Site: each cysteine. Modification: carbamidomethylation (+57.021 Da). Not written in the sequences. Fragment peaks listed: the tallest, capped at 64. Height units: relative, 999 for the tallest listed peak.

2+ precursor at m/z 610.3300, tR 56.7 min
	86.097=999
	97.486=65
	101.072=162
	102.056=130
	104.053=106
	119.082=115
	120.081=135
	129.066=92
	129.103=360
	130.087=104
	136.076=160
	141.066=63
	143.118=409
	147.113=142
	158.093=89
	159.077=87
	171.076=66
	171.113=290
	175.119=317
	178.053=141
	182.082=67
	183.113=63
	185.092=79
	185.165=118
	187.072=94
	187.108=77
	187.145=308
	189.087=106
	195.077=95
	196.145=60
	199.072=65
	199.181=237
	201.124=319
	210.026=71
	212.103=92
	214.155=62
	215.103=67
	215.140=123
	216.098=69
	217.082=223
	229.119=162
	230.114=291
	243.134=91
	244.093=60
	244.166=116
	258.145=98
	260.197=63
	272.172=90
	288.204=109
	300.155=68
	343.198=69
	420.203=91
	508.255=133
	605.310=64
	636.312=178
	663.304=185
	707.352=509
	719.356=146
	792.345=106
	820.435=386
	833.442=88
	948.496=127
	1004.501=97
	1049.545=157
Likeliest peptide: AVTQLAQTTMR, 99%
Modified residues: none; Elemental formula: C50H90N16O17S; Mass error: +5.2 ppm; Bond coverage: 7 of 10; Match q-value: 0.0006; Stretches of unproven order: A1-V2, T8-M10
Ion assignments:
	86.097=999 "imm(L/I)"
	97.486=65 "?"
	101.072=162 "imm(Q)"
	102.056=130 "?"
	104.053=106 "imm(M)"
	119.082=115 "?"
	120.081=135 "?"
	129.066=92 "?"
	129.103=360 "?"
	130.087=104 "?"
	136.076=160 "?"
	141.066=63 "?"
	143.118=409 "a(2)"
	147.113=142 "?"
	158.093=89 "y(1)-NH3"
	159.077=87 "?"
	171.076=66 "?"
	171.113=290 "b(2)"
	175.119=317 "y(1)"
	178.053=141 "?"
	182.082=67 "?"
	183.113=63 "?"
	185.092=79 "?"
	185.165=118 "?"
	187.072=94 "?"
	187.108=77 "?"
	187.145=308 "?"
	189.087=106 "?"
	195.077=95 "?"
	196.145=60 "?"
	199.072=65 "?"
	199.181=237 "?"
	201.124=319 "?"
	210.026=71 "?"
	212.103=92 "?"
	214.155=62 "?"
	215.103=67 "?"
	215.140=123 "?"
	216.098=69 "?"
	217.082=223 "?"
	229.119=162 "?"
	230.114=291 "?"
	243.134=91 "?"
	244.093=60 "?"
	244.166=116 "a(3)"
	258.145=98 "?"
	260.197=63 "?"
	272.172=90 "?"
	288.204=109 "?"
	300.155=68 "?"
	343.198=69 "internal-TQL"
	420.203=91 "?"
	508.255=133 "y(4)"
	605.310=64 "?"
	636.312=178 "y(5)"
	663.304=185 "?"
	707.352=509 "y(6)"
	719.356=146 "?"
	792.345=106 "?"
	820.435=386 "y(7)"
	833.442=88 "?"
	948.496=127 "y(8)"
	1004.501=97 "?"
	1049.545=157 "y(9)"

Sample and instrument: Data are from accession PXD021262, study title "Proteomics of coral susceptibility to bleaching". Conditions of this sample: organism: Montipora capitata; material: coral tissue and skeletal matrix. enzyme=trypsin. The spectra come from Q Exactive, and fragmentation was by HCD.